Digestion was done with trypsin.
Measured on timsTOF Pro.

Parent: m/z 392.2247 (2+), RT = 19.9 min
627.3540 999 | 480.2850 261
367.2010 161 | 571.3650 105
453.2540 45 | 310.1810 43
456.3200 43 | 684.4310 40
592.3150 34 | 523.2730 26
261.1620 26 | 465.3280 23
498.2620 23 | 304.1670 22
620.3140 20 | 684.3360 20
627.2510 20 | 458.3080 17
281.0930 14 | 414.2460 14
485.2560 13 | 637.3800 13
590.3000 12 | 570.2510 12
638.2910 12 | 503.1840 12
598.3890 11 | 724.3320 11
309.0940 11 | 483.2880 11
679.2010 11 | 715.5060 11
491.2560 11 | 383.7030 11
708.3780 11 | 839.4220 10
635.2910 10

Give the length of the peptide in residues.
7 residues long.

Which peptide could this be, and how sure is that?
GVFLGYK
Estimated confidence: 99%
Next best: none close

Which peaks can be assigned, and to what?
y2+ 310.1810, y3+ 367.2010, y4+ 480.2850, y5+ 627.3540, b3+ 304.1670, internal FL 261.1620

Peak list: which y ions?
y2, y3, y4 and y5.

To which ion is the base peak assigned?
That's y5+ at m/z 627.3540, in other words the last 5 residues (FLGYK), charge 1+.

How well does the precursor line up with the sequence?
m/z (calc) = 392.2236; error = +2.8 ppm.

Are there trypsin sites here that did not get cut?
No site was missed.